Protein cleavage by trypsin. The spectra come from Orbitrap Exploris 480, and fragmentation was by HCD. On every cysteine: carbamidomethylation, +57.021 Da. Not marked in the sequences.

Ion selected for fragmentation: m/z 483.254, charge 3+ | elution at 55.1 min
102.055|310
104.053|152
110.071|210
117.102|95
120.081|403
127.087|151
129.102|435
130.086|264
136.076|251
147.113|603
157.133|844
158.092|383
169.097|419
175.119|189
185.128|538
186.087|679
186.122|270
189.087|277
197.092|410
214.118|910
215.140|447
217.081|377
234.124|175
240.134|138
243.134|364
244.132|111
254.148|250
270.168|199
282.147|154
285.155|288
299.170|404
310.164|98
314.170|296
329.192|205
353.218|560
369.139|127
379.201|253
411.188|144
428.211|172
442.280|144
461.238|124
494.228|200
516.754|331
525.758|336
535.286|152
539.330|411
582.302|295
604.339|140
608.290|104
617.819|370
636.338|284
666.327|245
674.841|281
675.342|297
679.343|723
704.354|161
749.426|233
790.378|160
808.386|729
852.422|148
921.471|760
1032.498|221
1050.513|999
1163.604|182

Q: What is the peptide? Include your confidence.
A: VNAIELEGKDTMK (very strong)

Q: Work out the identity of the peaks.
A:
E immonium 102.055
M immonium 104.053
y1-H2O 129.102
y1-NH3 130.086
y1 147.113
internal-AI-CO 157.133
internal-NA-CO 158.092
internal-AI 185.128
internal-NA 186.087
a2 186.122
internal-DT-CO 189.087
b2-NH3 197.092
b2 214.118
internal-IE-CO 215.140
internal-DT 217.081
internal-IE 243.134
b3 285.155
internal-NAI 299.170
internal-AIE 314.170
y3 379.201
internal-NAIE 428.211
y8^2+ 461.238
y4 494.228
y9-H2O^2+ 516.754
y9^2+ 525.758
y10^2+ 582.302
y11^2+ 617.819
y12-NH3^2+ 666.327
y12^2+ 674.841
y12^2+ isotope 675.342
y6 679.343
y7-H2O 790.378
y7 808.386
y8 921.471
y9-H2O 1032.498
y9 1050.513
y10 1163.604

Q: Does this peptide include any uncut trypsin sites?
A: The count is 1, after K9.